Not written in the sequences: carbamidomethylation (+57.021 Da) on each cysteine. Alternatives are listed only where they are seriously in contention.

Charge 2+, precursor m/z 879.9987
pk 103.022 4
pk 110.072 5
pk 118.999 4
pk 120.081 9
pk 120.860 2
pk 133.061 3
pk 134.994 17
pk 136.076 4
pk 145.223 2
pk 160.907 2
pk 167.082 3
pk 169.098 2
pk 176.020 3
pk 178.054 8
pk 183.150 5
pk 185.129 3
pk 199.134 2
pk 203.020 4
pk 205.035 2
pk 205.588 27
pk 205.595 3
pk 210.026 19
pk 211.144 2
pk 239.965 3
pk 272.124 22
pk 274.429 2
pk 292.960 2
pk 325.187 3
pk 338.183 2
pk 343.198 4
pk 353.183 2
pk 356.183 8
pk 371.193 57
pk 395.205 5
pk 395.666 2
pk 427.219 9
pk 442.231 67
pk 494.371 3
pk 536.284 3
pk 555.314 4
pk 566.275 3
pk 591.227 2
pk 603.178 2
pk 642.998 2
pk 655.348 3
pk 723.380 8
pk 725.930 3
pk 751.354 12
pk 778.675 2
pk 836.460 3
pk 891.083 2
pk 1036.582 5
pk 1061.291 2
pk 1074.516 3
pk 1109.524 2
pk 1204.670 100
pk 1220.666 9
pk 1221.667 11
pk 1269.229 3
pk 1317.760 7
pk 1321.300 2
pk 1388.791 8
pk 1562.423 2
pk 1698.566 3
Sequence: (carb)-DLVALPASLISQIGYR - confident, 99%
Modifications: carbamylation on the N-terminus; Theoretical neutral mass: 1757.9676 Da; Mass error: +8.7 ppm; Intensity explained: 58%; Backbone bonds with an ion: 9 of 15; Species: Homo sapiens
Fragment ions: 136.076 immonium Y; 169.098 PA internal; 183.150 LP-CO internal; 185.129 AL internal; 211.144 LP internal; 272.124 b2; 338.183 y2; 343.198 a3; 353.183 b3-H2O; 371.193 b3; 395.205 y3; 442.231 b4; 555.314 b5; 723.380 y6; 836.460 y7; 1036.582 y9; 1204.670 y11; 1317.760 y12; 1388.791 y13

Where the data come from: In terms of species, the sample is from Homo sapiens. Recorded for this sample: strain: U2OS; material: cells; method: Q Exactive HF; fraction: F3. Protease: trypsin. Fragmentation method: HCD.